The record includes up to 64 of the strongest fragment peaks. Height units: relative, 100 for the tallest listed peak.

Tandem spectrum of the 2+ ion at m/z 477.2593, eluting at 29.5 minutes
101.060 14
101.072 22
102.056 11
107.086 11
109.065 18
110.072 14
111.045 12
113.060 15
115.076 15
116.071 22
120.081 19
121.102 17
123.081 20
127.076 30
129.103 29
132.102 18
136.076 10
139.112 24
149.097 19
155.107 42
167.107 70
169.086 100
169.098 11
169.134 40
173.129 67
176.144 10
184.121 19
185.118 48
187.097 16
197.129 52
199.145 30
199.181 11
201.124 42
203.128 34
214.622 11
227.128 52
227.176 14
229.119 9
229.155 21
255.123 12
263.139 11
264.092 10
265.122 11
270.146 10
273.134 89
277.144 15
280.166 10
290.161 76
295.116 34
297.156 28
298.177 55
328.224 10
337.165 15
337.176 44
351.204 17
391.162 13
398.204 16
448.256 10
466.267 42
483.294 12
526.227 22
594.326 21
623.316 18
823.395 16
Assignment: PVTPAQNNL
Conf.: secure, 99%
Mods: none; Molecular formula: C41H68N12O14; Monoisotopic mass: 952.4978 Da; Matched intensity: 17%; Bond coverage: 5 of 8; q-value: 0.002; Neutral mass: 952.504 Da
Interpreted peaks:
- 298.18: b3
- 197.13: b2
- 466.27: b5
- 169.13: a2
- 101.07: imm. Q
- 594.33: b6
- 132.10: y1
- 280.17: b3-H2O
- 448.26: b5-H2O
- 229.12: y2-NH3

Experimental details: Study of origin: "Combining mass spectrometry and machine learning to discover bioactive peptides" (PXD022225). The sample comes from Mus musculus. Sample details: material: brain; strain: C57BL/KS; genotype: Lepr db/+; health: lean control; time: age 15 weeks. Protease digestion: not performed. Which fragmentation method? HCD.